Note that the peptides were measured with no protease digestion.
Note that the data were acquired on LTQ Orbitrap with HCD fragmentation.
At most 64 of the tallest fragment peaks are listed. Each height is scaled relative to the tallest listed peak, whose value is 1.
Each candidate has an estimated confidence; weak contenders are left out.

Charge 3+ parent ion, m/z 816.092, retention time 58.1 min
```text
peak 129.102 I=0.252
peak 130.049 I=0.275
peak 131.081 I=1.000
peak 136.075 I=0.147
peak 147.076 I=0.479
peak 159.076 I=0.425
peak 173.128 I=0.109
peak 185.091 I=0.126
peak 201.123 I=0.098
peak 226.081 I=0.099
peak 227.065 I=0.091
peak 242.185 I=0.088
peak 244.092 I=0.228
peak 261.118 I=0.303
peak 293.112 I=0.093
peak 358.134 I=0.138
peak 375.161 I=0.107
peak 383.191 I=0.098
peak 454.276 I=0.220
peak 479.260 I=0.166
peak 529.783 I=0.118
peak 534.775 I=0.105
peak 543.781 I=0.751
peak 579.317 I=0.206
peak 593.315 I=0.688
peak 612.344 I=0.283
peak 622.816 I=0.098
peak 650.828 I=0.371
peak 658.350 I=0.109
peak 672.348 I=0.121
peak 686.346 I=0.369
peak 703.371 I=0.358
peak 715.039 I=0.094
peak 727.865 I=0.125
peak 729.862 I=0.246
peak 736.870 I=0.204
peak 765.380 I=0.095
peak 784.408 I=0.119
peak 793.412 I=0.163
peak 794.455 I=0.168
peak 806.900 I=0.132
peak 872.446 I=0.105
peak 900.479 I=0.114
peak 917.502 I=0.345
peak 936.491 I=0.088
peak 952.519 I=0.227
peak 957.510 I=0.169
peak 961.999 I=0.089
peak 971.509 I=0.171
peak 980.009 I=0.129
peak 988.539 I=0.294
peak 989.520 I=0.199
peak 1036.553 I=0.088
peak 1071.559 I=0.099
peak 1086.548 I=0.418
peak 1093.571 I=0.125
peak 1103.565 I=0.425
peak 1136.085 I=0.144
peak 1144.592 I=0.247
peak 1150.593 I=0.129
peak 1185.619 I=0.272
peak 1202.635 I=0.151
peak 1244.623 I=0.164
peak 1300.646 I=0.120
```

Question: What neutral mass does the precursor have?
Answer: Taking the proton mass 1.00728 off the m/z and then multiplying by 3 gives 2445.254 Da.

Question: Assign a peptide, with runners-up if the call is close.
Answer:
  SAPSLRPKDYEVDATLKSLNNQ | 99%

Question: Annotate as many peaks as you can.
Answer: y1-NH3 = 130.05; a2 = 131.08; immonium Y = 136.08; y1 = 147.08; b2 = 159.08; internal-SL-CO = 173.13; internal-PS = 185.09; internal-SL = 201.12; internal-LK = 242.19; y2-NH3 = 244.09; y2 = 261.12; internal-YE = 293.11; y3-NH3 = 358.13; y3 = 375.16; internal-PSLR = 454.28; b6 = 612.34; b11++ = 622.82; b12++ = 672.35; y6-NH3 = 686.35; y6 = 703.37; b13++ = 729.86; b14++ = 765.38; b15-H2O++ = 806.90; b16++ = 872.45; y8-NH3 = 900.48; y8 = 917.50; b17++ = 936.49; b9 = 952.52; y9-NH3 = 971.51; b18++ = 980.01; y9 = 988.54; b19++ = 1036.55; y10-NH3 = 1086.55; b20++ = 1093.57; y10 = 1103.57; y20-NH3++ = 1136.09; y20++ = 1144.59; b21++ = 1150.59; y11 = 1202.64; b11 = 1244.62

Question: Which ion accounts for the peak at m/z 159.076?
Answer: Identity of m/z 159.076: b2 - the first 2 residues (SA), charge 1+.

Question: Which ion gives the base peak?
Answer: The ion a2 accounts for m/z 131.081: the first 2 residues (SA), charge 1+, minus CO.

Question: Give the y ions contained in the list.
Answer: y1, y2, y3, y6, y8, y9, y10, y11 and y20.

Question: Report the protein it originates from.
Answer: Collagen alpha-2(I) chain (COL1A2, P08123), residues 1124 to 1145.